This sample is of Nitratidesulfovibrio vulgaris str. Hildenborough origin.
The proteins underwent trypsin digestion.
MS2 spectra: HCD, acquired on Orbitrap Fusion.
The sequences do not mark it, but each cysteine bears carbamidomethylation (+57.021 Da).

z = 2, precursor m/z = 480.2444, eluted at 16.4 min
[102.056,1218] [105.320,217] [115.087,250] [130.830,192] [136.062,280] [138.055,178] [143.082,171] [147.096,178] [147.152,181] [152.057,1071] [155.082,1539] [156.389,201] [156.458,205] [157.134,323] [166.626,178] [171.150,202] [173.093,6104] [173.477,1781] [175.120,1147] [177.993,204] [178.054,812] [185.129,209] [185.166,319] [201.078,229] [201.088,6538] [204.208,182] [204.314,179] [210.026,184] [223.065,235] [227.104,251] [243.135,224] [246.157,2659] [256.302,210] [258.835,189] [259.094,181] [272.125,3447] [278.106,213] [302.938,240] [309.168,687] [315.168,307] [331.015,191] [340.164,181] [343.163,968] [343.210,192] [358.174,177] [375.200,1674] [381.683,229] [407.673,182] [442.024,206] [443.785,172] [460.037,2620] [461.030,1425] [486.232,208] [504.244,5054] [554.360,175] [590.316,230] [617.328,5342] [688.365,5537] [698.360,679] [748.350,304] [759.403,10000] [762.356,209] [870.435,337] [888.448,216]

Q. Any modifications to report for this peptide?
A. None.

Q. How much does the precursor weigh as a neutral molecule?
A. 958.474 Da, i.e. (m/z − 1.00728) × 2.

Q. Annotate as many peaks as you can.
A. 759.403 -> y(7)+, 201.088 -> b(2)+, 173.093 -> a(2)+, 688.365 -> y(6)+, 617.328 -> y(5)+, 504.244 -> y(4)+, 272.125 -> b(3)+, 246.157 -> y(2)+, 375.200 -> y(3)+, 102.056 -> immonium E, 175.120 -> y(1)+, 343.163 -> b(4)+, 309.168 -> y(5)++, 870.435 -> y(8)-H2O+, 157.134 -> internal AI-CO, 315.168 -> a(4)+, 115.087 -> internal AA-CO, 243.135 -> internal IE, 888.448 -> y(8)+, 185.129 -> internal AI, 486.232 -> y(4)-H2O+, 259.094 -> internal EE, 358.174 -> y(3)-NH3+, 143.082 -> internal AA

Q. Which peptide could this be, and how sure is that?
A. AEAAIEEAR (prob. 99%)

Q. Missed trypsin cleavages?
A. None were missed.

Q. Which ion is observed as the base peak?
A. m/z 759.403: y(7)+, the last 7 residues (AAIEEAR), charge 1+.

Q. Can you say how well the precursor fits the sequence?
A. The error is +2.4 ppm relative to the theoretical m/z of 480.2433.

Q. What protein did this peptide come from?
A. Glutamyl-tRNA(Gln) amidotransferase subunit A (gatA, Q72DX1), residues 49 to 57.